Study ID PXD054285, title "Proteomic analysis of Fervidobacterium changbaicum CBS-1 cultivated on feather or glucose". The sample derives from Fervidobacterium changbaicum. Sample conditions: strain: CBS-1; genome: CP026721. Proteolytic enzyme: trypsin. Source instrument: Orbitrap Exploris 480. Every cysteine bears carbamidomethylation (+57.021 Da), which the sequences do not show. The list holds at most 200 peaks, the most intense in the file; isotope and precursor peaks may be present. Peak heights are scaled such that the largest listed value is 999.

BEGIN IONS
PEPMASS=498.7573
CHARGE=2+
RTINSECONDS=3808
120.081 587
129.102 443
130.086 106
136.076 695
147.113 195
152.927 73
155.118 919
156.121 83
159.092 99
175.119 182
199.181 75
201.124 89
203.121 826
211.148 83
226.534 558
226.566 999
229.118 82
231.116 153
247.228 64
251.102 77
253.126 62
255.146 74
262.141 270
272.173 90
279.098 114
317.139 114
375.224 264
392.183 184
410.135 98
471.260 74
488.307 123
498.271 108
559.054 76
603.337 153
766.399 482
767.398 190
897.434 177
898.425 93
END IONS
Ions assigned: 129.102 y1-H2O, 130.086 y1-NH3, 136.076 immonium Y, 147.113 y1, 203.121 a2, 231.116 b2, 262.141 y2, 375.224 y3, 392.183 internal-YDI, 410.135 internal-MYD, 488.307 y4, 603.337 y5, 766.399 y6, 767.398 y6 isotope, 897.434 y7
Candidates, best first:
1. VMYDILDK (0.50)
2. VMYDLLDK (0.50)
I/L variants: identical fragment masses.
Observed mass: 995.500 Da